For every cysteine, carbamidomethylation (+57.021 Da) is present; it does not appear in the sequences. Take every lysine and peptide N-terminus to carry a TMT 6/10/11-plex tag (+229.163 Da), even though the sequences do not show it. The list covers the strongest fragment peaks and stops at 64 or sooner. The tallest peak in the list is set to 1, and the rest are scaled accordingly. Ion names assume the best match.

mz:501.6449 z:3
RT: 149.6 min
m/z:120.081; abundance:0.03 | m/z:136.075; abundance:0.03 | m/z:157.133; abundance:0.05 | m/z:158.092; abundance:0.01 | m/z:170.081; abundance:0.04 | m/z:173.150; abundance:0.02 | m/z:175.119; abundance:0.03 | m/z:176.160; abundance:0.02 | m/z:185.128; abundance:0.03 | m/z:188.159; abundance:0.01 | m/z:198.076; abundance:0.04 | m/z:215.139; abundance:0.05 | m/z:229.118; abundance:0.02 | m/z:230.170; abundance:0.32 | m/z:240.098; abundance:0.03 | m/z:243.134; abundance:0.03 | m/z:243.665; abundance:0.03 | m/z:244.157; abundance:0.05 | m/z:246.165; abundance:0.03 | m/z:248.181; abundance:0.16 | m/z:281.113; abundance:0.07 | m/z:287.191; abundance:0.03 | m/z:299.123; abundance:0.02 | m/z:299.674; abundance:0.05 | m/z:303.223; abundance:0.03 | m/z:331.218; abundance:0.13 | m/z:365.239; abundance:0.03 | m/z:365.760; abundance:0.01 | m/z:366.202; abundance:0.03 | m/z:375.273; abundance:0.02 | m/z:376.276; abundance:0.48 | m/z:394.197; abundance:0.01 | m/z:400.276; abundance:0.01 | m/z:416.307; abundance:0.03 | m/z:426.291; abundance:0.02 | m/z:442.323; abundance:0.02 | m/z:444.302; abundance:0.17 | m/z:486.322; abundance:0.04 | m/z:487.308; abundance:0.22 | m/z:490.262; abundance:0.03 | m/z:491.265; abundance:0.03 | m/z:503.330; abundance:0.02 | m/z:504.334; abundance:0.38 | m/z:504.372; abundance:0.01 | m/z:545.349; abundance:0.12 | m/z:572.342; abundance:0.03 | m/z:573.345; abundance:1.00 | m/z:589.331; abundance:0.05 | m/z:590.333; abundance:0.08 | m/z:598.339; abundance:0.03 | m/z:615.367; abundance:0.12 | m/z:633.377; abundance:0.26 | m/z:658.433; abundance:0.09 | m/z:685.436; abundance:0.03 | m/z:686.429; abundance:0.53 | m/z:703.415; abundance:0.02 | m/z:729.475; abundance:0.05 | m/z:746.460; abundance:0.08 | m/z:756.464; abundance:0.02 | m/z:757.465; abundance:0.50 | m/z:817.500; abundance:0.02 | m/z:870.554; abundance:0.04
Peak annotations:
- b3+, 573.345
- b4+, 686.429
- b5+, 757.465
- y1+, 376.276
- y2+, 504.334
- cleaved tag, 230.170
- y3+, 633.377
- y2-NH3+, 487.308
- b2+, 444.302
- b1+, 331.218
- a3+, 545.349
- y3-H2O+, 615.367
- a4+, 658.433
- y4+, 746.460
- y2-NH3++, 244.157
- a5+, 729.475
- internal LE-CO, 215.139
- internal IA-CO, 157.133
- y2-H2O+, 486.322
- b6+, 870.554
- internal LE, 243.134
- a1+, 303.223
- a2+, 416.307
- internal IA, 185.128
- y5+, 817.500
- b2-H2O+, 426.291
Leading candidate: TLEIALEQK
Match confidence: 99%
Chemical formula: C62[13C]8H121N13[15N]2O20; Mass error: +0.5 ppm; Bonds covered: 8 of 8; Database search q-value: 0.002; Protein: ELKS/Rab6-interacting/CAST family member 1 (ERC1, Q8IUD2); Protein positions: 698-706; Species: Homo sapiens; Measured neutral mass: 1501.913 Da; Stretches of unproven order: none

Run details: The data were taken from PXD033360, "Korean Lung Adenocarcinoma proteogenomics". This sample is of Homo sapiens origin. Conditions of this sample: material: lung tissue; clinical group: never-smoker lung adenocarcinoma without EGFR or ALK alteration; extract: tryptic peptides, high-pH reversed-phase fraction, global proteome; fraction: 21. Proteolysis was carried out with trypsin. Tandem mass spectra were obtained on Q Exactive by means of HCD fragmentation.